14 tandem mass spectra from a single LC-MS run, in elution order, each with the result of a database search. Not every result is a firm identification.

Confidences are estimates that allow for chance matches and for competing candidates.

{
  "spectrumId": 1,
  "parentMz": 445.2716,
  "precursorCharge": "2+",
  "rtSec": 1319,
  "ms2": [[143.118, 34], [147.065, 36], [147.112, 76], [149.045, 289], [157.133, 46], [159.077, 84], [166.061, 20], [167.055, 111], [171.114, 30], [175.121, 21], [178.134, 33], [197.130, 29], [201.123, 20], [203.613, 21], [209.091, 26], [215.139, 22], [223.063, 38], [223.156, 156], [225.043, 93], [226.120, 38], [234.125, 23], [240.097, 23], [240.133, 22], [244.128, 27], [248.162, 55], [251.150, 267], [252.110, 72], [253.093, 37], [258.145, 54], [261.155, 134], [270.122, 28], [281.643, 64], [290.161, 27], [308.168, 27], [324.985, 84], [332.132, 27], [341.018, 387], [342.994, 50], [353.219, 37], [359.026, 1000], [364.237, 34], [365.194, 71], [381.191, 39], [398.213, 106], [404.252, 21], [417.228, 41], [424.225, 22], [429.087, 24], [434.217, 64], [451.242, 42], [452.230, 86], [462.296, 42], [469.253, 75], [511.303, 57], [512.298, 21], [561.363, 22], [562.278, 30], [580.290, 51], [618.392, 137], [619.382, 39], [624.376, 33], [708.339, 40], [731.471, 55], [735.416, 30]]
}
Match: SALGVTITK (confidence 90%)
Modifications: none
Formula: C39H72N10O13
Cleavages seen: 6 of 8
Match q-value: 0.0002
Observed mass: 888.529 Da
Residues the ladder does not order: S1-A2, T6-I7
Interpreted peaks: 147.112 y1; 159.077 b2; 248.162 y2; 462.296 y4; 561.363 y5; 618.392 y6; 624.376 b7-18; 731.471 y7

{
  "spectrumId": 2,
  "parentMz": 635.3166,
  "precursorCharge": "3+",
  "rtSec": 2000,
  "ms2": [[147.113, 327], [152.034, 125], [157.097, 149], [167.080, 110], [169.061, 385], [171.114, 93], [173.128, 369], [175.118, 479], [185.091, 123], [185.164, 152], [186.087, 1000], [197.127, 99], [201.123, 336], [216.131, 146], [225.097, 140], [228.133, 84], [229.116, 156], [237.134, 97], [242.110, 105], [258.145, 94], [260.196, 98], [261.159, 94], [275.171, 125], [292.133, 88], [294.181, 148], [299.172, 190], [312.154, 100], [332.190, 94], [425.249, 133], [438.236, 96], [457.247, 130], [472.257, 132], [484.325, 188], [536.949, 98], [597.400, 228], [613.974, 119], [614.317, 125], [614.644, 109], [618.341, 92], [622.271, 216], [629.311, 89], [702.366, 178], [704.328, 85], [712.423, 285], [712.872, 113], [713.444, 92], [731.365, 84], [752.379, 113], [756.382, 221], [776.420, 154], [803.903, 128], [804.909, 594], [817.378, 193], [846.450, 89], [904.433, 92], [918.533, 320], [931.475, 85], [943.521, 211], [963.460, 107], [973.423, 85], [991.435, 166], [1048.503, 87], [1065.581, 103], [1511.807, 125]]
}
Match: FLRP(ox)GDDSSHDLM(ox)LLR (confidence 70%)
Observed mass: 1902.928 Da
Interpreted peaks: 175.118 y1; 261.159 b2; 425.249 y7-64^2; 457.247 y7^2; 484.325 y4-64; 622.271 b11^2; 629.311 p-18^3; 702.366 b6; 776.420 y6; 817.378 b7; 904.433 b8; 973.423 b9-18; 991.435 b9

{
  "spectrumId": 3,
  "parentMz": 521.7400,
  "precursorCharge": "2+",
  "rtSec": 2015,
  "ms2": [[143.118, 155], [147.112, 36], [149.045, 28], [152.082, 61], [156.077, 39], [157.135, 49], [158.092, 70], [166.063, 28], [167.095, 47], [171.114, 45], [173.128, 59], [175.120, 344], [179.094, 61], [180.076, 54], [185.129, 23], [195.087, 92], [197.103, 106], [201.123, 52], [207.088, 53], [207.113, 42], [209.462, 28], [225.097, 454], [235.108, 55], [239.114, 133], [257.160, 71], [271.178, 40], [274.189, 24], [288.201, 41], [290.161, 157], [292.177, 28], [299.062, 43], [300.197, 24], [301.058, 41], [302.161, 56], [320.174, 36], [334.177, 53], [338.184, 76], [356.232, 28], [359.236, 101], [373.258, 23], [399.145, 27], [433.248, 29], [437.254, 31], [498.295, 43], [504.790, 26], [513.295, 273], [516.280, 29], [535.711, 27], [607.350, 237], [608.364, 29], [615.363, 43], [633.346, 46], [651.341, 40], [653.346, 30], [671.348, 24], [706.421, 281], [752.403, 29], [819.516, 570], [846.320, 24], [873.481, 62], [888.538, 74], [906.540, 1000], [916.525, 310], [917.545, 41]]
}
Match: SHM(ox)SFYVR (confidence 99%)
Modifications: oxidation on M3
Formula: C46H67N13O13S
Cleavages seen: 5 of 7
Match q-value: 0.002
Observed mass: 1041.465 Da
Residues the ladder does not order: S1-H2, S4-F5
Interpreted peaks: 158.092 y1-17; 175.120 y1; 197.103 a2; 207.088 b2-18; 225.097 b2; 257.160 y2-17; 274.189 y2; 437.254 y3; 653.346 y5-18; 671.348 y5

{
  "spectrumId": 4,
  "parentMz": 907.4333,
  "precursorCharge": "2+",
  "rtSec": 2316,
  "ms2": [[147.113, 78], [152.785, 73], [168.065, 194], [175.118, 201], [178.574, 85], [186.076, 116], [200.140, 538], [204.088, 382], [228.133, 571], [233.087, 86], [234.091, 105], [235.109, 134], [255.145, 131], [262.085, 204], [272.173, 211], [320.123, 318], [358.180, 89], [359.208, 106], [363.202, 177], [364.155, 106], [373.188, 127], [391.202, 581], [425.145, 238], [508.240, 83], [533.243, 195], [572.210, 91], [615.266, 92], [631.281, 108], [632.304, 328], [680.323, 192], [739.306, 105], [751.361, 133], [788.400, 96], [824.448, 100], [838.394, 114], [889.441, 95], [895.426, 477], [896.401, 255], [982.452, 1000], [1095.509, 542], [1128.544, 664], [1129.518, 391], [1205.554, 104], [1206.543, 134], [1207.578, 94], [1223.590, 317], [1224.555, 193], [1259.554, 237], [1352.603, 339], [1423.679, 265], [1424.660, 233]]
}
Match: NLYAEQLSGSAFTC(cam)PR (confidence 99%)
Modifications: carbamidomethylation on C14
Formula: C78H120N22O26S
Cleavages seen: 13 of 15
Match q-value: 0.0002
Observed mass: 1812.852 Da
Residues the ladder does not order: N1-L2, T13-C14
Interpreted peaks: 175.118 y1; 200.140 a2; 228.133 b2; 234.091 int TC(cam)-28; 235.109 int YA; 255.145 y2-17; 262.085 int TC(cam); 272.173 y2; 363.202 a3; 364.155 int YAE; 373.188 b3-18; 391.202 b3; 533.243 y4; 680.323 y5; 751.361 y6; 838.394 y7; 895.426 y8; 982.452 y9; 1095.509 y10; 1205.554 y11-18; 1206.543 y11-17; 1223.590 y11; 1352.603 y12; 1423.679 y13

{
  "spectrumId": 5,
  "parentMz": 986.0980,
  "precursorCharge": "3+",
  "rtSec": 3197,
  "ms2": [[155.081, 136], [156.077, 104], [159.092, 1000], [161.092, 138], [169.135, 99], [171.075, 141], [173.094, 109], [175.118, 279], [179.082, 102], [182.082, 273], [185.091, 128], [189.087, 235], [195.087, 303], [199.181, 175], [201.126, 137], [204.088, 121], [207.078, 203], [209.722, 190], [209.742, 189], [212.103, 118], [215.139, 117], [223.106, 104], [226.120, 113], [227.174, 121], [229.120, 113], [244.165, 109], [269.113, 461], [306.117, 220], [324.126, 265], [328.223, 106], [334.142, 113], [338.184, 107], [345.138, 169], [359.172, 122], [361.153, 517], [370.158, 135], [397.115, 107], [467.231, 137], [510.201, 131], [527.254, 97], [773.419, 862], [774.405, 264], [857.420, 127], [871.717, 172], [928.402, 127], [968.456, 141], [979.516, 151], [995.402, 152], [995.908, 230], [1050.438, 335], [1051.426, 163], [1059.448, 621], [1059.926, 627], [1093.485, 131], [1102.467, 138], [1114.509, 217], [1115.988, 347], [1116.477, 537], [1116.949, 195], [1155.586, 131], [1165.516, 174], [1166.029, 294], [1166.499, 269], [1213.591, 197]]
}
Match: HGEWTTTDDDITTDHYTQIVWATSY (confidence 90%)
Modifications: none
Formula: C131H182N32O47
Cleavages seen: 10 of 24
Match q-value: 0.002
Observed mass: 2955.272 Da
Residues the ladder does not order: H1-G2, T5-T17, W21-A22
Interpreted peaks: 159.092 imm(W); 182.082 y1; 195.087 b2; 269.113 y2; 306.117 b3-18; 324.126 b3; 359.172 int WAT; 370.158 y3; 510.201 b4; 995.402 b17^2; 995.908 b17^2+i; 1050.438 b18-18^2; 1059.448 b18^2; 1114.509 y19-17^2; 1115.988 b19^2; 1165.516 b20^2; 1213.591 y10-18

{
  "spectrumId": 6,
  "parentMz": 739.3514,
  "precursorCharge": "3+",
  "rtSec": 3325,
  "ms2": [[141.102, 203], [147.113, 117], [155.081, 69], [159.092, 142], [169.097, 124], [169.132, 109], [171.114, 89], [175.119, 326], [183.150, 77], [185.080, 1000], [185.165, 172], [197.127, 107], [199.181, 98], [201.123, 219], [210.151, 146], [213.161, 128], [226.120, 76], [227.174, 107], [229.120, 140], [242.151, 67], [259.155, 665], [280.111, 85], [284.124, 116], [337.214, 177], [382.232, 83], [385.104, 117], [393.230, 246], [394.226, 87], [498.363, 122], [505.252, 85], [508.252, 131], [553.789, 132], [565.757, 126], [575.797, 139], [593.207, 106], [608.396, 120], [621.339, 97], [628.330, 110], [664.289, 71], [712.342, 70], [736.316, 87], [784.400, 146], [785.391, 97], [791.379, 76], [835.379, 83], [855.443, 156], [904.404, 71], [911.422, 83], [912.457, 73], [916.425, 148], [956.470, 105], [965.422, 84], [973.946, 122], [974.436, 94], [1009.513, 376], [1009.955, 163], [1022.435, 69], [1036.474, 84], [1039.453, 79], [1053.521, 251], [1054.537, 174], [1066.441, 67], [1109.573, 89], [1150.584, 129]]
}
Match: VPADTEVVC(cam)APPTAYIDFAR plus an aluminium ion in place of three protons (+23.958 Da), site not determined (confidence 90%)
Observed mass: 2215.032 Da
Interpreted peaks: 169.132 a2; 175.119 y1; 197.127 b2; 393.230 y3; 508.252 y4; 575.797 y10^2; 621.339 y5; 736.316 b7; 784.400 y6; 835.379 b8; 855.443 y7; 956.470 y8; 1053.521 y9; 1066.441 b10; 1150.584 y10

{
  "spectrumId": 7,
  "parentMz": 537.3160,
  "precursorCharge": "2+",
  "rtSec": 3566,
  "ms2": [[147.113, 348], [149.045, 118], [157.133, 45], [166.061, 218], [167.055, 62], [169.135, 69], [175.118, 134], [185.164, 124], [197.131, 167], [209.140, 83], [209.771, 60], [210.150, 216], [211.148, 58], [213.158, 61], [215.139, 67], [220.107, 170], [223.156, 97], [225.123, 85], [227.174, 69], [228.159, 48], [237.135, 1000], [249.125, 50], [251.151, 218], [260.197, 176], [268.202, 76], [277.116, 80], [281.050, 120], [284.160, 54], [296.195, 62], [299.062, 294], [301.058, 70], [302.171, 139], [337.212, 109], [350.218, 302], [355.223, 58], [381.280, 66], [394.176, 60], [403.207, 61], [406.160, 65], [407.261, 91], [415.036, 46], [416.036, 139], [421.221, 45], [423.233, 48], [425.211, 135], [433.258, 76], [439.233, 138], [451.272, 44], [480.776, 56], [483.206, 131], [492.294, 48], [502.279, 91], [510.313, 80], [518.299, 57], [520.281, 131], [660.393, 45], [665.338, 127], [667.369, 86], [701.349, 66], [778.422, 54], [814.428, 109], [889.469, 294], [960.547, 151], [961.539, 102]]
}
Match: LVT(-h2o)LEEFLK (confidence 85%)
Modifications: dehydration on T3
Formula: C52H84N10O14
Cleavages seen: 7 of 8
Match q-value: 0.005
Observed mass: 1072.617 Da
Residues the ladder does not order: none
Interpreted peaks: 147.113 y1; 185.164 a2; 213.158 b2; 260.197 y2; 268.202 a3; 296.195 b3; 406.160 int EEF; 407.261 y3; 480.776 y8^2; 518.299 y4-18; 665.338 y5; 667.369 b6; 778.422 y6; 814.428 b7; 960.547 y8

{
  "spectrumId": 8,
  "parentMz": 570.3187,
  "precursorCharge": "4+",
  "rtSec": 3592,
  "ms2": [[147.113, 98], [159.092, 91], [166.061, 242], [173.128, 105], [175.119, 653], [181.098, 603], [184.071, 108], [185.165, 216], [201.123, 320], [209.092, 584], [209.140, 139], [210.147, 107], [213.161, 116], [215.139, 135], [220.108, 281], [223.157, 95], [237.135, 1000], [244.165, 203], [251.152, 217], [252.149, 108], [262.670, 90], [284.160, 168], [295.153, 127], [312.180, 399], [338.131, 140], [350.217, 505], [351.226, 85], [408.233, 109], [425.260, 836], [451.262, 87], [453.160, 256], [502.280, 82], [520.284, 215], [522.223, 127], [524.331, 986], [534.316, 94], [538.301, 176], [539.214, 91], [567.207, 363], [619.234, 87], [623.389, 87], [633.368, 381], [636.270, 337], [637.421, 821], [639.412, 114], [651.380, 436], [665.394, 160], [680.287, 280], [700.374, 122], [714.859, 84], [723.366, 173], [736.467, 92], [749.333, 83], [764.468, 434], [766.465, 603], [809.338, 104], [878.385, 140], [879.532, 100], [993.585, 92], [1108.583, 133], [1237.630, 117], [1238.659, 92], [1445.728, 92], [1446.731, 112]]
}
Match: VHITSLLPT(-h2o)PEDNLEIVLHR (confidence 35%); or VHITSLLPTPED(-h2o)NLEIVLHR (confidence 30%); or VHITSLLPTPE(-h2o)DNLEIVLHR (confidence 25%)
Observed mass: 2277.246 Da
Interpreted peaks, taking the likeliest candidate: 173.128 int SL-28; 175.119 y1; 181.098 int PT(-h2o); 185.165 int IV-28; 201.123 int SL; 209.140 a2; 213.161 int IV; 215.139 int IT; 223.157 int HI-28; 237.135 b2; 251.152 int HI; 262.670 y4^2; 295.153 y2-17; 312.180 y2; 350.217 b3; 408.233 y3-17; 425.260 y3; 451.262 b4; 520.284 b5-18; 522.223 int PT(-h2o)PED; 524.331 y4; 538.301 b5; 623.389 a6; 633.368 b6-18; 637.421 y5; 651.380 b6; 700.374 b13^2; 764.468 b7; 766.465 y6; 879.532 y7; 993.585 y8; 1237.630 y10

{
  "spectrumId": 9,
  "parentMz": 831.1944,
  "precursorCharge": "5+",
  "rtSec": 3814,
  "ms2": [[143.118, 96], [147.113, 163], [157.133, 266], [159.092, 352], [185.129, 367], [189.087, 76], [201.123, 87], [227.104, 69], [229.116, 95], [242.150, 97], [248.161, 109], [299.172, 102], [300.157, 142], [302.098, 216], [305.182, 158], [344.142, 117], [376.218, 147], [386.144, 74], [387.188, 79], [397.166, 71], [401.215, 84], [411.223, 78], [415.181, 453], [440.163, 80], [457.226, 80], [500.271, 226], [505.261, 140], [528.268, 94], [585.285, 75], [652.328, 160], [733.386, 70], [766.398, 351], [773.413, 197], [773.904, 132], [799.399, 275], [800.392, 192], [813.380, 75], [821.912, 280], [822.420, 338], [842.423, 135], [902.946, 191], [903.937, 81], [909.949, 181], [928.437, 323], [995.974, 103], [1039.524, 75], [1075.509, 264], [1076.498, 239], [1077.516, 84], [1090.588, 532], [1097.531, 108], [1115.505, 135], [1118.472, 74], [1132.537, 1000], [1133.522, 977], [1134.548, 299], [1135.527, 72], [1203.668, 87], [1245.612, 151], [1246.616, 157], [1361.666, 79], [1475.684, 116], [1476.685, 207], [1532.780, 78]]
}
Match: unidentified
Observed mass: 4150.936 Da

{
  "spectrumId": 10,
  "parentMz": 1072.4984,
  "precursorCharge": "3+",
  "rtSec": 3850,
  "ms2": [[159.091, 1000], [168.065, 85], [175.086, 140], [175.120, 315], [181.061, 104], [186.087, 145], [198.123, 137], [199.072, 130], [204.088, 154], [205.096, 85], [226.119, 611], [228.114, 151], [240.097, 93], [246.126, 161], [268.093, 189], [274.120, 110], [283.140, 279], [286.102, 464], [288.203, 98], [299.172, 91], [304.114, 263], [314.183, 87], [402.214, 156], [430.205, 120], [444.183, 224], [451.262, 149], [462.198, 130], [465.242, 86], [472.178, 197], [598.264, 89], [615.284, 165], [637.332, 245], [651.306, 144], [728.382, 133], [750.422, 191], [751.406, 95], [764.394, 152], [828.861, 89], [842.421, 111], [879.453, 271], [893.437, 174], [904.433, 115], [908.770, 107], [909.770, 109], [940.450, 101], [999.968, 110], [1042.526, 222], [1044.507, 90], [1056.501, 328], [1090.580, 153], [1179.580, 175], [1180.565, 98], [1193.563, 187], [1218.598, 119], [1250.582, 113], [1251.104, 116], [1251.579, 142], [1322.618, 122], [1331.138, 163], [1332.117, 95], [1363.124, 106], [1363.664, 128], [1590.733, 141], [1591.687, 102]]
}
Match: ESSWPQGFGQLTQLGM(diox)EQHYELGEYIR (confidence 85%)
Modifications: dioxidation on M16
Formula: C142H207N37O47S
Cleavages seen: 14 of 26
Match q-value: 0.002
Observed mass: 3214.473 Da
Residues the ladder does not order: E1-S3, P5-Q6, G7-Q10, T12-L14, G15-Q18, G23-E24
Interpreted peaks: 159.091 imm(W); 175.120 y1; 186.087 int QG; 198.123 int PQ-28; 199.072 b2-18; 205.096 int GF; 226.119 int PQ; 246.126 int SW-28; 274.120 int SW; 283.140 int PQG; 286.102 b3-18; 288.203 y2; 299.172 int GQL; 304.114 b3; 451.262 y3; 472.178 b4-18; 637.332 y5; 750.422 y6; 828.861 y13^2; 879.453 y7; 940.450 y15-18^2; 999.968 y16^2; 1042.526 y8; 1056.501 y17^2; 1179.580 y9; 1251.104 y21^2; 1363.664 y23^2

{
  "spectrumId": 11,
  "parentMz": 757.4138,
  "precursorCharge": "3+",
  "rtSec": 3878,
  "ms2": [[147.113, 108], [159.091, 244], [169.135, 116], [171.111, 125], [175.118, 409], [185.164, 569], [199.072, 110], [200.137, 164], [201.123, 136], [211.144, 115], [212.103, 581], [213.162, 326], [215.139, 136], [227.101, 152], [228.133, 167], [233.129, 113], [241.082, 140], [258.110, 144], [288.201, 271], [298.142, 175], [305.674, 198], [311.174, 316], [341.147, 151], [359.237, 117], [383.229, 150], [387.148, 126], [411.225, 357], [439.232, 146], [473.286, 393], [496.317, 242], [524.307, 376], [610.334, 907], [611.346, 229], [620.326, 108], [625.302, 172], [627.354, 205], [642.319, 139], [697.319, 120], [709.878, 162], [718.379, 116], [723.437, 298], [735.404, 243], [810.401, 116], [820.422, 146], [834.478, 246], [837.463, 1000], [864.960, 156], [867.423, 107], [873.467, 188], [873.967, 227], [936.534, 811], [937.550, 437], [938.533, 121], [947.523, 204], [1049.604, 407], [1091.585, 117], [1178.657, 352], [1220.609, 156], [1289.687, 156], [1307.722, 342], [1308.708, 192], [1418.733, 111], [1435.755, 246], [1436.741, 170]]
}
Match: LVTDLPN(-nh3)VQEEIVNIHNALR (confidence 70%)
Observed mass: 2269.220 Da
Interpreted peaks: 175.118 y1; 185.164 a2; 200.137 int VQ-28; 201.123 int VT; 211.144 int LP; 213.162 b2; 228.133 int VQ; 288.201 y2; 305.674 y5^2; 359.237 y3; 387.148 int QEE; 411.225 b4-18; 473.286 y4; 524.307 b5-18; 610.334 y5; 709.878 y12-17^2; 718.379 y12^2; 723.437 y6; 820.422 y7-17; 837.463 y7; 864.960 y15^2; 936.534 y8; 1049.604 y9; 1178.657 y10; 1289.687 y11-18; 1307.722 y11; 1418.733 y12-17; 1435.755 y12

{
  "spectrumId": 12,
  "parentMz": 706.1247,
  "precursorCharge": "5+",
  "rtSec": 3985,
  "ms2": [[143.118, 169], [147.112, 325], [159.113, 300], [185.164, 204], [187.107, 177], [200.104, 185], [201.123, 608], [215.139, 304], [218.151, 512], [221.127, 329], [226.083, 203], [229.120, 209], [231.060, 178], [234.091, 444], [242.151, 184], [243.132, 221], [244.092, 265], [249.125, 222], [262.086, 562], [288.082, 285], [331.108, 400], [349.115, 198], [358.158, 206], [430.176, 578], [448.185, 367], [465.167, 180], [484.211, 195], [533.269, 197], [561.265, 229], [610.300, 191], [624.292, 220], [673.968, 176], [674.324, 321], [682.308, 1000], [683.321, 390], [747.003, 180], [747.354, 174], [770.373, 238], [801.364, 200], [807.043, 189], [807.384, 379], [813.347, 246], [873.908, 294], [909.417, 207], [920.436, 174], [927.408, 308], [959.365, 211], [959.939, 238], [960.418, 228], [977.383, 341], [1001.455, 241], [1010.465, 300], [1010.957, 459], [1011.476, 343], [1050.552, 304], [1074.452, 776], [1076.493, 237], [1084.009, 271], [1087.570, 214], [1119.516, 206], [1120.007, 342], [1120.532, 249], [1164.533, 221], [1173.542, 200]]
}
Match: SC(pam)SVIEDDGLQAAFTTAHELGHVFNMPHDDAK (confidence 75%)
Observed mass: 3525.587 Da
Interpreted peaks: 147.112 y1; 159.113 int SV-28; 187.107 int SV; 200.104 int QA; 201.123 y2-17; 215.139 int IE-28; 218.151 y2; 231.060 int DD; 234.091 a2; 242.151 int LQ; 243.132 int IE; 262.086 b2; 288.082 int DDG; 331.108 b3-18; 349.115 b3; 358.158 int IED; 430.176 b4-18; 448.185 b4; 533.269 a5; 561.265 b5; 673.968 y18^3; 682.308 y6; 770.373 y21^3; 813.347 y7; 873.908 y15^2; 909.417 y16^2; 927.408 y8; 959.365 b9-18; 959.939 y17^2; 977.383 b9; 1001.455 y18-18^2; 1010.465 y18^2; 1074.452 y9; 1084.009 y19^2; 1119.516 y20^2; 1173.542 y10

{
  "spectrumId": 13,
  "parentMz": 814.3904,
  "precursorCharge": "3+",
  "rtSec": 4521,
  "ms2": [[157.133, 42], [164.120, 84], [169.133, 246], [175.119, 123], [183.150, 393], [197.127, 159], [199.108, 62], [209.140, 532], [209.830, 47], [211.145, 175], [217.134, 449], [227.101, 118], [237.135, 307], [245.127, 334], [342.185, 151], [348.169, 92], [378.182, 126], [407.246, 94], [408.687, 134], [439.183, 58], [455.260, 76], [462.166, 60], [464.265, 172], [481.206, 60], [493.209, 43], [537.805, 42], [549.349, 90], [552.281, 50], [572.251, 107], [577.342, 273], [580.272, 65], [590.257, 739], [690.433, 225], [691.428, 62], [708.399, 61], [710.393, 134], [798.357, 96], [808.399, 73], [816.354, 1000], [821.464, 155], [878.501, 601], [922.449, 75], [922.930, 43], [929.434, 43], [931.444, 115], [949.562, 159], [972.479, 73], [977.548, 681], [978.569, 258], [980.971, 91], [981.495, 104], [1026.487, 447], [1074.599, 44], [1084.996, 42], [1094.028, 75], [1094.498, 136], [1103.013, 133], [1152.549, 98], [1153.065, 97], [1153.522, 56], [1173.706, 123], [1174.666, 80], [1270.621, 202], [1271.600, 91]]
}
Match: not identified
Observed mass: 2440.149 Da

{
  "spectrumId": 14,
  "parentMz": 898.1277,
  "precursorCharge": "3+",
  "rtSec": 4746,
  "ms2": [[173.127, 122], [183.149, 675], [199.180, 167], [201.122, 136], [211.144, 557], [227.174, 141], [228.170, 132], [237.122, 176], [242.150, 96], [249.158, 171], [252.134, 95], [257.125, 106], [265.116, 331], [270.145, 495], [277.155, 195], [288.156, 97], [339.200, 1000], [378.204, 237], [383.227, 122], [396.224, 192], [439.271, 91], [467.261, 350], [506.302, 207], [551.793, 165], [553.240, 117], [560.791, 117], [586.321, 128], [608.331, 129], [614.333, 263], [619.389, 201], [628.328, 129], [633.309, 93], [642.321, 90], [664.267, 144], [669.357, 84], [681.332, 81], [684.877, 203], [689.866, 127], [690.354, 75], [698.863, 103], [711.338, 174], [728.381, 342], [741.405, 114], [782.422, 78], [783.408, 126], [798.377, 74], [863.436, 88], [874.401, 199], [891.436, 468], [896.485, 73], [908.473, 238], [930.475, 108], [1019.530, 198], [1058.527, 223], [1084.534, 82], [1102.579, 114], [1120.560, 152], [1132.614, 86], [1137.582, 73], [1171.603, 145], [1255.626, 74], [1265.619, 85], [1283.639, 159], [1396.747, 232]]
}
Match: ILQEAGADISKTVMSHLDRTILDK and a calcium ion in place of two protons (+37.947 Da), position not fixed by the fragments (confidence 30%)
Observed mass: 2691.361 Da
Interpreted peaks: 199.180 a2; 227.174 b2; 614.333 b12^2; 783.408 y6; 891.436 y15^2

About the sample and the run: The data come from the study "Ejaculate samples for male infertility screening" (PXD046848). The sample analysed here came from Homo sapiens. Experimental condition: material: whole ejaculate; clinical group: healthy normozoospermic fertile. The digesting enzyme was trypsin. Spectra were acquired on Q Exactive HF.